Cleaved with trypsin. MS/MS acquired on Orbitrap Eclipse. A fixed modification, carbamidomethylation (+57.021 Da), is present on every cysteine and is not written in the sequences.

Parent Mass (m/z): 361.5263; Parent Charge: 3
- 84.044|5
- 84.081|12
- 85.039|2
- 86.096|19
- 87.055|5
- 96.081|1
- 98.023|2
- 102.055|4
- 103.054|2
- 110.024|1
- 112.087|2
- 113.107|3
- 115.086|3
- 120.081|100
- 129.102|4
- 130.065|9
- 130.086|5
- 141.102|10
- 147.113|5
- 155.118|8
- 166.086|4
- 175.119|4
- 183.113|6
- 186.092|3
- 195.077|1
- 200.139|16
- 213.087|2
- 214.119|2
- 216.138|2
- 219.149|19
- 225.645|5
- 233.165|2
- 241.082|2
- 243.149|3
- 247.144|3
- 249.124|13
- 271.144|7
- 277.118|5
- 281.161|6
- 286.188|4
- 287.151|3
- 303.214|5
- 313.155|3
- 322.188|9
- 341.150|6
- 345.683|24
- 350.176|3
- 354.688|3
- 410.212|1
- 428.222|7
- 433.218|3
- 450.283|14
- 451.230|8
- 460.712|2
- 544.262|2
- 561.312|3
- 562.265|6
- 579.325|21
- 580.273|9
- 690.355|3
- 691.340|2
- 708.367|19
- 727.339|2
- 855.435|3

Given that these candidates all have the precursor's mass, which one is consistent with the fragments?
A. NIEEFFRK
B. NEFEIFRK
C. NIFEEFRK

C = NIFEEFRK. Matched b and y fragment ions: 6 for A, 4 for B and 9 for C.

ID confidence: high
Identified fragments: 84.044 Imm-E-H2O; 84.081 Imm-K-NH3; 86.096 Imm-L/I; 87.055 a1; 102.055 Imm-E; 112.087 Imm-R-NH3; 120.081 Imm-F; 129.102 y1-H2O; 130.086 y1-NH3; 147.113 y1; 200.139 a2; 225.645 y3 2+; 249.124 int FE-CO; 277.118 int FE; 281.161 y4-H2O 2+; 286.188 y2-NH3; 303.214 y2; 345.683 y5-H2O 2+; 354.688 y5 2+; 428.222 y6 2+; 433.218 int EFR; 450.283 y3; 561.312 y4-H2O; 562.265 int EEFR; 579.325 y4; 690.355 y5-H2O; 691.340 y5-NH3; 708.367 y5; 855.435 y6